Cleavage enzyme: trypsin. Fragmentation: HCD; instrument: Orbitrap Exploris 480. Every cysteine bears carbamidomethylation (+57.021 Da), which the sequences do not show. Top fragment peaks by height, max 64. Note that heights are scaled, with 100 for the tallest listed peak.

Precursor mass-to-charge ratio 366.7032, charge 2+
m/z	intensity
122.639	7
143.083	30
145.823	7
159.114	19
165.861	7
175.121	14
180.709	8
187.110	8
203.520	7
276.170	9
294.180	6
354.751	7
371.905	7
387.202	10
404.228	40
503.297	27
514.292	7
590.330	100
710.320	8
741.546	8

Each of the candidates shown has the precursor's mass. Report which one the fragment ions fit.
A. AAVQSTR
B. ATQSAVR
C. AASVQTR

C fits best. Per candidate, the matched b and y ions number 4 for A, 1 for B and 6 for C.

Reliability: almost certain, 99%
Annotated peaks: 143.08 (b2), 159.11 (int(SV-CO)), 175.12 (y1), 187.11 (int(SV)), 276.17 (y2), 387.20 (y3-NH3), 404.23 (y3), 503.30 (y4), 590.33 (y5)